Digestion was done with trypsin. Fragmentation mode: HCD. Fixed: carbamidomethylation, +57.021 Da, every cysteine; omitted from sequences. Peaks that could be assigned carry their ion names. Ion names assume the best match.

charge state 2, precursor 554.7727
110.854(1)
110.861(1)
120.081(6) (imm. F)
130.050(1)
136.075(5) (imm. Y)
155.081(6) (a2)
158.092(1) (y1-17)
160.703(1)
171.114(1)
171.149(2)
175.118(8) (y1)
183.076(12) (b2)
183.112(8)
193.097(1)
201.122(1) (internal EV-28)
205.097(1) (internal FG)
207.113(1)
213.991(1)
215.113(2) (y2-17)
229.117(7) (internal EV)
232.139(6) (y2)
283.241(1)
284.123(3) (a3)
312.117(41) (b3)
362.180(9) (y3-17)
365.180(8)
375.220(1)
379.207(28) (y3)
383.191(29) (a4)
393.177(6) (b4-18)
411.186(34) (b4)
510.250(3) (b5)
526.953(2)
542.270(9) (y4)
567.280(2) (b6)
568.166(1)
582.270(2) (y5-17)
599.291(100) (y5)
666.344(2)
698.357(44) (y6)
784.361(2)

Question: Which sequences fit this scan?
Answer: (-17.03)-QAEVVGYFGR, probability 0.99

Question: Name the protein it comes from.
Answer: WD repeat-containing protein 35 (WDR35, Q9P2L0), residues 744 to 753.